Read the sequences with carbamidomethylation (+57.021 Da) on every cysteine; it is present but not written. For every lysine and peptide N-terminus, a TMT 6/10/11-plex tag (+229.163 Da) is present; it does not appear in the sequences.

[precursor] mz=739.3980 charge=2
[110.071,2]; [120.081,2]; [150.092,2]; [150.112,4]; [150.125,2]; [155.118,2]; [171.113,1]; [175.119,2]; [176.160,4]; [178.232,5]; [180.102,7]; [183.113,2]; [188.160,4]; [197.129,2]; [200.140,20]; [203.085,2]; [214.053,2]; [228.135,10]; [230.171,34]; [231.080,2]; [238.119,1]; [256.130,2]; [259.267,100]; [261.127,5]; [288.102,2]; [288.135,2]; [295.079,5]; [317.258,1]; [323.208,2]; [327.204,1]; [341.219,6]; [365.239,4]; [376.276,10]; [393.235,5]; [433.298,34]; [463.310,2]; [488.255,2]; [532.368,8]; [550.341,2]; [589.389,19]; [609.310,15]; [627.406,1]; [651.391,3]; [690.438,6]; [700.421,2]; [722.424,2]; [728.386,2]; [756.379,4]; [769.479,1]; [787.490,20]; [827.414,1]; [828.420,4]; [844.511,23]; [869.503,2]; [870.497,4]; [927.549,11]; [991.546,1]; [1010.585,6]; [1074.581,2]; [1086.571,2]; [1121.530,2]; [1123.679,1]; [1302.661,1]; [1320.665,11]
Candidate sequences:
1) YTDFATSSK (90%)
Error: -3.5 ppm; Share of listed intensity explained: 20%; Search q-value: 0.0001; From protein: 3D-(3,5/4)-trihydroxycyclohexane-1,2-dione hydrolase (iolD, P42415); Location: 307-315; Organism: Bacillus subtilis
Fragment ions:
120.081  immonium F
230.171  whole tag
365.239  a(1)
376.276  y(1)
393.235  b(1)
463.310  y(2)
550.341  y(3)
609.310  b(3)
651.391  y(4)
722.424  y(5)
728.386  a(4)
756.379  b(4)
827.414  b(5)
869.503  y(6)

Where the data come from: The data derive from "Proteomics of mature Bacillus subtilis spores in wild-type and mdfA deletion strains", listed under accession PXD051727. Biological source: Bacillus subtilis PY79. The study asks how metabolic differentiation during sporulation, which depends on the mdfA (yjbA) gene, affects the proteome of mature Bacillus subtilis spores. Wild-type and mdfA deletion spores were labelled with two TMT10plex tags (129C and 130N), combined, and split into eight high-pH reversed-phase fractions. Digestion enzyme: trypsin. Acquired on Orbitrap Fusion.